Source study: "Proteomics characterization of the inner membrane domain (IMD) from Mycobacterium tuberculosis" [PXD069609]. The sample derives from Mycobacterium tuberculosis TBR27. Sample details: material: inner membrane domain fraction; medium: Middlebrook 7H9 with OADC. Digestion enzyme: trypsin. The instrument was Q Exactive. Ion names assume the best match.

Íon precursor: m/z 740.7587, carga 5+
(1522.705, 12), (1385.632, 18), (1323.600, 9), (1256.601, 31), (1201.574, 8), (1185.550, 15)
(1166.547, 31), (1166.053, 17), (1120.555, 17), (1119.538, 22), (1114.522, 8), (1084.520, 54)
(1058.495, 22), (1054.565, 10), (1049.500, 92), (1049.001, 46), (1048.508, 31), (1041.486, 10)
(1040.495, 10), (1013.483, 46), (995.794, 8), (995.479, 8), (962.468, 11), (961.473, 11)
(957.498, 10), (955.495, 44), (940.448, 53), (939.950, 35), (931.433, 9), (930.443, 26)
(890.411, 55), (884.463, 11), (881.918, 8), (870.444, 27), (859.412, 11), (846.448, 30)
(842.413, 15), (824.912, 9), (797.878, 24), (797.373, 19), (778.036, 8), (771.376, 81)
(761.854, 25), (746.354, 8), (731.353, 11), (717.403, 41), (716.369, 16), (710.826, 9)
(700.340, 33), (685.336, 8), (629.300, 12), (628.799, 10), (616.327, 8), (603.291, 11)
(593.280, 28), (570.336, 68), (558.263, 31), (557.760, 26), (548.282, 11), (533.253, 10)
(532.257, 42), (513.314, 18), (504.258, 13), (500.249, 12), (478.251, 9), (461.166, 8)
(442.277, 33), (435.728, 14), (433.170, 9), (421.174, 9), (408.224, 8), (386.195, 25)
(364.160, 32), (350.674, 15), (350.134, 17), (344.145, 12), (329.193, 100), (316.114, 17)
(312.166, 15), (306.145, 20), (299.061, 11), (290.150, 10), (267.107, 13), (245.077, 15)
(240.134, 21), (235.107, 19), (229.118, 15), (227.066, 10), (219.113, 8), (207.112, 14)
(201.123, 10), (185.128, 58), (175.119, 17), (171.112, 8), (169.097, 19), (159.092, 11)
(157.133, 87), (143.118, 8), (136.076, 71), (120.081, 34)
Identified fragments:
- y1 +R, 175.119
- y3 +PG, 329.193
- y4 +L, 442.277
- y5 +A, 513.314
- y6 +G, 570.336
- y7 +F, 717.403
- y8 +E, 846.448
- y9 +D, 961.473
- y10 +S, 1048.508
- y11 +A, 1119.538
- y12 +H, 1256.601
- y12^2, 628.799
- y13 +E, 1385.632
- y14 +H, 1522.705
- y14^2, 761.854
- y15^2 +A, 797.373
- y16^2 +W, 890.411
- y17^2 +V, 939.950
- y18^2 +F, 1013.483
- y19^2 +A, 1049.001
- y20^2 +A, 1084.520
- y21^2 +Y, 1166.053
- y22^2 +A, 1201.574
- y24^2 +ED, 1323.600
- y28^3, 995.479
- b2 +LA, 185.128
- b5 +PEH, 548.282
- b7 +PA, 716.369
- b9 +PA, 884.463
- b10 +A, 955.495
- b10^2, 478.251
- b11 +V, 1054.565
- b14^2 +EDA, 685.336
- y3-17, 312.166
- y17-17^2, 931.433
- y19-17^2, 1040.495
- a2, 157.133
- internal-AV-28, 143.118
- internal-AP, 169.097
- internal-AV, 171.112
- internal-VE-28, 201.123
- internal-AY-28, 207.112
- internal-AF, 219.113
- internal-ED-18, 227.066
- internal-VE, 229.118
- internal-AY, 235.107
- internal-APA, 240.134
- internal-ED, 245.077
- internal-EH, 267.107
- internal-AAF, 290.150
- internal-AYA, 306.145
- internal-EDA, 316.114
- internal-VED, 344.145
- internal-DAY, 350.134
- internal-PEH, 364.160
- internal-PAPAA, 408.224
- internal-DAYA, 421.174
- internal-AFVW, 504.258
- internal-PEHPA, 532.257
- internal-PEHPAP, 629.300
- Imm-F, 120.081
- Imm-Y, 136.076
- Imm-W, 159.092
- internal-PEHPA M+1, 533.253
- y15^2 M+1, 797.878
- y17^2 M+1, 940.448
- y9 M+1, 962.468
- y19^2 M+1, 1049.500
- y11 M+1, 1120.555
- y21^2 M+1, 1166.547
Peptide: LAPEHPAPAAVEDAYAAFVWAHEHASDEFGALPGR 99%
Molecular formula: C169H239N45O50; Precursor mass error: +0.8 ppm; Explained intensity: 77%; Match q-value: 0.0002; Protein: Carboxylic ester hydrolase LipN (lipN, P95125); Location: 175-209; Order taken from the database: L1-A2, P3-H5, P6-A7, P8-A9, E12-D13, P33-G34